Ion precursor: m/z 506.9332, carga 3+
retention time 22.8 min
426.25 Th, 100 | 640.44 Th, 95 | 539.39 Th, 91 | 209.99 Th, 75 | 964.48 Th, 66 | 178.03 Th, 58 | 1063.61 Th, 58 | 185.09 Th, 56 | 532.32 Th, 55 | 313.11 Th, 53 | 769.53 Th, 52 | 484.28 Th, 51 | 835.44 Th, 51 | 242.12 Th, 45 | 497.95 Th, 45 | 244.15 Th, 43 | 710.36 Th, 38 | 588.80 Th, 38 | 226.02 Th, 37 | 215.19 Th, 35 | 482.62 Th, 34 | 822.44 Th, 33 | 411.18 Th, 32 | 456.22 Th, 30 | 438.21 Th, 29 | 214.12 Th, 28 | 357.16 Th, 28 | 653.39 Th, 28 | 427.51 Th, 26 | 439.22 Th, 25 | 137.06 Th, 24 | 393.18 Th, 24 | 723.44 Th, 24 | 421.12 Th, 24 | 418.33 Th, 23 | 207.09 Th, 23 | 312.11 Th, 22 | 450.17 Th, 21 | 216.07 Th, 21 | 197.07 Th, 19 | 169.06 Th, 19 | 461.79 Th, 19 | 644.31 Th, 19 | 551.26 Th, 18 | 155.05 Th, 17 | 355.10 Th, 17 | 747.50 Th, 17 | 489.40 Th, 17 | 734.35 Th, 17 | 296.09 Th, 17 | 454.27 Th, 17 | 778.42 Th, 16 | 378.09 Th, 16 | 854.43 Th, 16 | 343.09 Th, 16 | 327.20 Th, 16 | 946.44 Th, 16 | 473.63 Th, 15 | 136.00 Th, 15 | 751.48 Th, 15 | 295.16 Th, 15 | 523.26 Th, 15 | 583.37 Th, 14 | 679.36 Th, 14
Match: VNEIVETNR[Label:13C(6)15N(4)]PDSK[Label:13C(6)15N(2)], near certain, 99%
Modified residues: a heavy SILAC label on R9 and a heavy SILAC label on K13
Elemental formula: C50[13C]12H105N13[15N]6O24
Calculated mass: 1517.7805 Da
Backbone bonds with an ion: 12 of 12
Protein match: 26S proteasome non-ATPase regulatory subunit 6 (PSMD6, Q15008)
Protein positions: 350-362
Organism: Homo sapiens
Neutral mass: 1517.778 Da
Annotated peaks: {"964.48": "y8", "1063.61": "y9", "532.32": "y9^2", "835.44": "y7", "242.12": "y2", "710.36": "y12^2", "588.80": "y10^2", "482.62": "y8^2", "456.22": "b4", "438.21": "b4-H2O", "214.12": "b2", "357.16": "y3", "653.39": "y11^2", "393.18": "b7^2 or y10^3", "418.33": "y7^2", "450.17": "b8^2", "197.07": "b2-NH3", "644.31": "y11-H2O^2", "155.05": "y1", "734.35": "y6", "454.27": "y4", "343.09": "b3", "946.44": "y8-H2O", "523.26": "y9-H2O^2"}

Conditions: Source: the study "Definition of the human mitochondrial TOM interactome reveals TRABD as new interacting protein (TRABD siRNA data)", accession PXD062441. The sample originates from Homo sapiens. Sample details: strain: HEK293 Flp-In T-REx; material: whole cell lysate; medium: SILAC DMEM high glucose with 10% dialyzed FBS; time: 72 h after siRNA transfection; silac mix: TRABD siRNA versus non-targeting siRNA. enzyme=trypsin. MS instrument: Orbitrap Ascend | fragmentation: HCD. Fragment masses are of low resolution, good to about 0.5 m/z.